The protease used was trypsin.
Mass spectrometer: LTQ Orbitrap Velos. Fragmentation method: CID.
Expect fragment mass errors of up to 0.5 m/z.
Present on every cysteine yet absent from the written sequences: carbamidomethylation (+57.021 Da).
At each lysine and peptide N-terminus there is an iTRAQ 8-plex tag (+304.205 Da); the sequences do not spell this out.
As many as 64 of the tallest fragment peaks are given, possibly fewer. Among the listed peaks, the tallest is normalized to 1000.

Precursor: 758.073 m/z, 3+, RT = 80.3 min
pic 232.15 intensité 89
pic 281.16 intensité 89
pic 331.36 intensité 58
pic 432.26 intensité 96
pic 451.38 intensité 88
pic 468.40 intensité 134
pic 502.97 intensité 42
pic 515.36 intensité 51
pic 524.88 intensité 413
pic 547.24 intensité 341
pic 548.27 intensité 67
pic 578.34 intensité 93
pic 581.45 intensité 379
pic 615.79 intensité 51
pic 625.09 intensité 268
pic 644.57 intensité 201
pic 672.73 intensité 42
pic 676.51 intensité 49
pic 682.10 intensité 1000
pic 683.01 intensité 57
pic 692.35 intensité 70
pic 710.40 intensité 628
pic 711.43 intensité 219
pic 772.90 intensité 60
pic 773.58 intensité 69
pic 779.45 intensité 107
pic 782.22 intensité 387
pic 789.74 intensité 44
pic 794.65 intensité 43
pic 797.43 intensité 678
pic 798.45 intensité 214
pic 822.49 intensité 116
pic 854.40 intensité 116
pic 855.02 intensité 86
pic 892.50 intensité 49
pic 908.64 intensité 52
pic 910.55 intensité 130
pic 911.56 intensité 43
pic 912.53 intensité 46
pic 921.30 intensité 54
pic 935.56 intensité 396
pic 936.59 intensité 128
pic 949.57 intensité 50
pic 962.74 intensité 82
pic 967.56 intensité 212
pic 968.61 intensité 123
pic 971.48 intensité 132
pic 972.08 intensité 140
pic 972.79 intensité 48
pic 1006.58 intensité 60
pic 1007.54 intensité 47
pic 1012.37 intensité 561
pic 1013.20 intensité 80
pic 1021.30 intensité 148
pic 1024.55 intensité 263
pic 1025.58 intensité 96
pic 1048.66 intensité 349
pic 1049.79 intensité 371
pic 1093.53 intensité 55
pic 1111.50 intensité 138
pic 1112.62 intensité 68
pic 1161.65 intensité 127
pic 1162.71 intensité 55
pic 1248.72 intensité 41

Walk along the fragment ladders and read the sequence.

Precursor m/z 758.073 at 3+ works out to 2271.197 Da neutral mass.

With water plus a proton (19.018) as the starting point, the y ladder from the C-terminus reads:
y2 232.15: +213.13 = a gap (could be G + R, or N + V, in either order)
y3 331.36: +99.21 = V
y4 432.26: +100.90 = T
y5 547.24: +114.98 = D
y6 710.40: +163.16 = Y
y7 797.43: +87.03 = S
y8 910.55: +113.12 = L/I
y9 967.56: +57.01 = G
y10 1024.55: +56.99 = G
y11 1111.50: +86.95 = S
Gap between the last y ion and the whole peptide (MH+): 1160.70 = a stretch that the mass alone does not identify

From the N-terminus, the b series, with one proton (1.007) as its origin:
b? 578.34: +577.33 = a gap (could be C(+57.02) + L/I, or S + W, after taking off the terminal +304.21, in either order)
b? 822.49: +244.15 = a gap (could be D + E, or F + P, or L/I + M, or M(+15.99) + P, in either order)
b? 935.56: +113.07 = L/I
b? 1048.66: +113.10 = L/I
b? 1161.65: +112.99 = L/I
b? 1248.72: +87.07 = S

Partial sequence: (577.33 Da)(244.15 Da)LLLSGGLSYDTV(213.13 Da). L stands for leucine or isoleucine, which have the same mass.

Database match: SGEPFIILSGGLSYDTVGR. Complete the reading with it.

- [iTRAQ8plex]-SGE: calculated 577.301, observed 577.33
- PF: calculated 244.121, observed 244.15
- GR: calculated 213.123, observed 213.13
Total: 2271.205 Da calculated, 2271.197 Da from the precursor.

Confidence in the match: 99%
Marked peaks:
232.15: y2
331.36: y3
432.26: y4
468.40: b6(2+)
524.88: b7(2+)
547.24: y5
548.27: y5 iso1
578.34: b3
581.45: b8(2+)
625.09: b9(2+)
644.57: b10-H2O(2+)
682.10: b11(2+)
692.35: y6-H2O
710.40: y6
711.43: y6 iso1
779.45: y7-H2O
782.22: b13(2+)
797.43: y7
798.45: y7 iso1
822.49: b5
892.50: y8-H2O
910.55: y8
911.56: y8 iso1
935.56: b6
936.59: b6 iso1
949.57: y9-H2O
962.74: b16-H2O(2+)
967.56: y9
968.61: y9 iso1
971.48: b16(2+)
1006.58: y10-H2O
1012.37: b17-H2O(2+)
1021.30: b17(2+)
1024.55: y10
1025.58: y10 iso1
1048.66: b7
1049.79: b18(2+)
1093.53: y11-H2O
1111.50: y11
1112.62: y11 iso1
1161.65: b8
1162.71: b8 iso1
1248.72: b9